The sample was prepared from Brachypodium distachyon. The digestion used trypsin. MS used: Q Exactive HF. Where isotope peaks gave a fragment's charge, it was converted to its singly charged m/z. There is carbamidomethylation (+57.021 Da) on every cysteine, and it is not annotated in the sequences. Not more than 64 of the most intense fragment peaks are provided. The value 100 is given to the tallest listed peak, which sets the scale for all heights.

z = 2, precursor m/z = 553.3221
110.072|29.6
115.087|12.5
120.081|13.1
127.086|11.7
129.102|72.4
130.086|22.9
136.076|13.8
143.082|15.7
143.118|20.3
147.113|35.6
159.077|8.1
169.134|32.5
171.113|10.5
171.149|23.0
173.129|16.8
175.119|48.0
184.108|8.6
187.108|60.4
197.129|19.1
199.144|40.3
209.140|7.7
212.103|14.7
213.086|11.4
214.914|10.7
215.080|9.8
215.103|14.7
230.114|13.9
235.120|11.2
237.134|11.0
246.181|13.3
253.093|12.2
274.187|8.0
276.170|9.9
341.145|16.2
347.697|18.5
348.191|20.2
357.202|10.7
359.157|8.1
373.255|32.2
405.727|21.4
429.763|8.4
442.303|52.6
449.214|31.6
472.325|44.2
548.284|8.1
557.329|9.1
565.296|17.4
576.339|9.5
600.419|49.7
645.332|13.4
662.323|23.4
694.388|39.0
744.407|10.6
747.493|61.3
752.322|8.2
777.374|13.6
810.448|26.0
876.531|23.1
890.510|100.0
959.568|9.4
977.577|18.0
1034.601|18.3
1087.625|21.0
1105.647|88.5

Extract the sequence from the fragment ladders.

Neutral precursor mass: 1104.630 Da, from m/z 553.3221 at charge 2+.

y series read C-terminus first; origin at water plus a proton (19.018):
y1 175.119: +156.101 = R
y2 274.187: +99.068 = V
y3 373.255: +99.068 = V
y4 472.325: +99.070 = V
y5 600.419: +128.094 = K
y6 747.493: +147.074 = F
y7 876.531: +129.038 = E
y8 977.577: +101.046 = T
y9 1034.601: +57.024 = G
From the last y ion to the whole peptide (MH+): 71.04 = A

b series read N-terminus first; origin at a proton (1.007):
b(n) 230.114: +229.107 = perhaps Q + T (order unknown)
b(n) 359.157: +129.043 = E

The matched peptide reads AGTEFKVVVR and has a calculated mass of 1104.629 Da.

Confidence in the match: 99%
Matched peaks: 120.081 = Imm-F, 175.119 = y1, 212.103 = b3-18, 230.114 = b3, 274.187 = y2, 341.145 = b4-18, 359.157 = b4, 373.255 = y3, 429.763 = y7-18^2, 472.325 = y4, 600.419 = y5, 747.493 = y6, 876.531 = y7, 959.568 = y8-18, 977.577 = y8, 1034.601 = y9